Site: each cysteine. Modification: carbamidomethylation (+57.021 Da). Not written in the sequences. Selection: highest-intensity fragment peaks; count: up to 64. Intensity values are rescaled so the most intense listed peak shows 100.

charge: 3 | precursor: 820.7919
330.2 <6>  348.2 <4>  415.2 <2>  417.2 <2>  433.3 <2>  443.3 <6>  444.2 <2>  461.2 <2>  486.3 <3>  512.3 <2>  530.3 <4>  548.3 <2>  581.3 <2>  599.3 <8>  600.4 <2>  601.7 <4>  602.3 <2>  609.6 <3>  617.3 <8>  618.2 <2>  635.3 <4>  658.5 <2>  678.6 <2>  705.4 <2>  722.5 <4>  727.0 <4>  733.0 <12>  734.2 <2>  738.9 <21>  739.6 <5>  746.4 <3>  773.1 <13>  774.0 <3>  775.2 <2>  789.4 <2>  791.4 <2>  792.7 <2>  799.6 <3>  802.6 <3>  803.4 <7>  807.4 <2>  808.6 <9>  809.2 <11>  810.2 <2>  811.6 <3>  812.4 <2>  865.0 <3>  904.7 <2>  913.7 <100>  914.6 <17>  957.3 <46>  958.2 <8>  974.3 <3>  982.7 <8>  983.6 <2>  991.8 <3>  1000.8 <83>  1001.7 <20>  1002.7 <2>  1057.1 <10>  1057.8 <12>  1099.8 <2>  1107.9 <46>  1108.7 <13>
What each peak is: 807.4 y8; 658.5 y13 2+; 722.5 y14 2+ +Q; 773.1 y15 2+ +T; 808.6 y16 2+ +A; 865.0 y17 2+ +L; 913.7 y18 2+ +P; 957.3 y19 2+ +S; 1000.8 y20 2+ +S; 1057.1 y21 2+ +I; 1107.9 y22 2+ +T; 738.9 y22 3+; 348.2 b3 +FVT; 461.2 b4 +I; 548.3 b5 +S; 635.3 b6 +S; 330.2 b3-H2O; 443.3 b4-H2O; 530.3 b5-H2O; 617.3 b6-H2O; 444.2 b4-H2O iso1; 618.2 b6-H2O iso1
Top hit: FVTISSPLATQIPQAVGAAYAAKR
Chance of being right: 0.99
Alternatives: nothing close
PTMs: none | Formula: C112H182N30O32 | Calculated monoisotopic mass: 2459.3536 Da | Precursor error: +0.1 ppm | Matched intensity: 66% | Cleavages seen: 11 of 23 | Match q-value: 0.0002 | Observed mass: 2459.354 Da | Order taken from the database: F1-V2, I12-V16, G17-R24

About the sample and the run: Experimental condition: run type: standard; material: synthetic tryptic peptide pool. MS2 spectra: CID, acquired on Orbitrap Fusion ETD. MS2 resolution: low (0.5 m/z tolerance). No biological sample was used; the peptides were synthesised.